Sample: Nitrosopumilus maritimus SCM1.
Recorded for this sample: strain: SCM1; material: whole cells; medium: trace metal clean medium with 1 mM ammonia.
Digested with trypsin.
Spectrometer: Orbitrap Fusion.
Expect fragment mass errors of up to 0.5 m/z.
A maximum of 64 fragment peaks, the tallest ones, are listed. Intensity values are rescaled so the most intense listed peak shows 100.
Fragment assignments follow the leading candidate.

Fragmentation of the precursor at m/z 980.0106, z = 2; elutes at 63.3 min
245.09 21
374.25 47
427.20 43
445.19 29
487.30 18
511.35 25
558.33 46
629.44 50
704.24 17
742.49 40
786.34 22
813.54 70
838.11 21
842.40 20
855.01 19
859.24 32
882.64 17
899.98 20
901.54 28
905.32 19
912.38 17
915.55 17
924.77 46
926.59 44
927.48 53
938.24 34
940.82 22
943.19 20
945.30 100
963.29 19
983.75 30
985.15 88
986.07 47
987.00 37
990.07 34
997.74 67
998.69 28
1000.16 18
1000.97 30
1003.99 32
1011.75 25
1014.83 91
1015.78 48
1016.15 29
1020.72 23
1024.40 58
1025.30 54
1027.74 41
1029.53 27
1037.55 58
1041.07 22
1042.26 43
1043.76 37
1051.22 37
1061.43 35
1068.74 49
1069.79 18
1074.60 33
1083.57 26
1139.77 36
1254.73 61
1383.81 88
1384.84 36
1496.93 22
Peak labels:
* 374.25 = y3
* 487.30 = y4
* 558.33 = y5
* 629.44 = y6
* 742.49 = y7
* 813.54 = y8
* 926.59 = y9
* 997.74 = y10
* 1068.74 = y11
* 1139.77 = y12
* 1254.73 = y13
* 1383.81 = y14
* 1496.93 = y15
* 915.55 = y18++
* 245.09 = b2
* 445.19 = b4-H2O
* 998.69 = y10 13C
* 1069.79 = y11 13C
* 1384.84 = y14 13C
Peptide: EDMSLEDAAALAIAAINLK (high)
Modifications: none
Formula: C84H143N21O30S
Monoisotopic mass: 1958.0030 Da
Precursor mass error: +1.8 ppm
Explained intensity: 33%
Protein's organism: Nitrosopumilus maritimus
Observed mass: 1958.007 Da
Order not fixed by the main ion series: M3-S4, N17-K19